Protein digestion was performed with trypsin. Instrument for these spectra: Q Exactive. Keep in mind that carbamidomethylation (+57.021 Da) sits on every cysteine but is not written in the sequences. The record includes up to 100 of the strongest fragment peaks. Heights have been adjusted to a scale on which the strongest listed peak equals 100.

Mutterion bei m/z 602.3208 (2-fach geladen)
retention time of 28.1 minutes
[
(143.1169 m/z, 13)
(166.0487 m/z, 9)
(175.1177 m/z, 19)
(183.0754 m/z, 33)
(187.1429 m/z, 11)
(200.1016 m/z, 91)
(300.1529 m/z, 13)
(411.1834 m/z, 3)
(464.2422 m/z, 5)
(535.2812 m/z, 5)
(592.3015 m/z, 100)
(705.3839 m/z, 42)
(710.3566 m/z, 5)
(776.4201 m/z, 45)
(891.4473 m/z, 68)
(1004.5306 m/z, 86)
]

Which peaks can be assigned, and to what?
592.30 -> y6 | 200.10 -> b2 | 1004.53 -> y10 | 891.45 -> y9 | 776.42 -> y8 | 705.38 -> y7 | 183.08 -> b2-NH3 | 175.12 -> y1 | 300.15 -> internal-LDA | 464.24 -> y4 | 535.28 -> y5 | 411.18 -> b4-NH3

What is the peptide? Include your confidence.
AQLDALGATSTR, probability 99%

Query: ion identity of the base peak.
The identity of the m/z 592.3015 peak is y6: the last 6 residues (GATSTR), charge 1+.

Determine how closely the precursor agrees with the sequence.
With a calculated m/z of 602.3200, the error comes to +1.3 ppm.

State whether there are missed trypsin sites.
None.